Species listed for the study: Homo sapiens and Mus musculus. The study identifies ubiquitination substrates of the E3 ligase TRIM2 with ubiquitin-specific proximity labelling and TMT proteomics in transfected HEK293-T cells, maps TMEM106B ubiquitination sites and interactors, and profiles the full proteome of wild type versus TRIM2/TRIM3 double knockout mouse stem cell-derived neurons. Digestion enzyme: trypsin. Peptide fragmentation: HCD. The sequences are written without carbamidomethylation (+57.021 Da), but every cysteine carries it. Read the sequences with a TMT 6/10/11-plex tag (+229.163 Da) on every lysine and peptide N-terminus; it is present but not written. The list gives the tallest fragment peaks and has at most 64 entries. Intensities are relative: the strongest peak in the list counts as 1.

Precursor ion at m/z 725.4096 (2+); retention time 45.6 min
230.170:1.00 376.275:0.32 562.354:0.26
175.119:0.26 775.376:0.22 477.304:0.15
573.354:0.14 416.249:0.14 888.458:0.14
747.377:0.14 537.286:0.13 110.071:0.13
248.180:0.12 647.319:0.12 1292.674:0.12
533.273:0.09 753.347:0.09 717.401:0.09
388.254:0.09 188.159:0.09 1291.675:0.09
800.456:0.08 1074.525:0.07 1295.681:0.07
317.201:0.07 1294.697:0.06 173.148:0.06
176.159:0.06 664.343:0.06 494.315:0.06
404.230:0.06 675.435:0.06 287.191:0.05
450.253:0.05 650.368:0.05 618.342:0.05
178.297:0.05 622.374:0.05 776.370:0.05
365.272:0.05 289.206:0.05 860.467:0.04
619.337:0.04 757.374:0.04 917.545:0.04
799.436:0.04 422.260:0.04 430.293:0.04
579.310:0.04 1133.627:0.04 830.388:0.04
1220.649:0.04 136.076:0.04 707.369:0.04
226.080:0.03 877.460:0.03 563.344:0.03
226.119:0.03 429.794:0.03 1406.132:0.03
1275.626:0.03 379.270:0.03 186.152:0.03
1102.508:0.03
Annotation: 230.170 = cleaved tag | 289.206 = a1 | 317.201 = b1 | 376.275 = y1 | 404.230 = b2 | 533.273 = b3 | 562.354 = y2 | 647.319 = b4 | 675.435 = y3 | 747.377 = a5 | 757.374 = b5-18 | 775.376 = b5 | 860.467 = a6 | 888.458 = b6 | 917.545 = y5 | 1074.525 = b7 | 1133.627 = y7
Peptide: SSENQIWK [0.99]
Mods: only the fixed ones
Theoretical neutral mass: 1448.8029 Da
Precursor error: +1.2 ppm
Explained intensity: 47%
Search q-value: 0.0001
Neutral mass: 1448.805 Da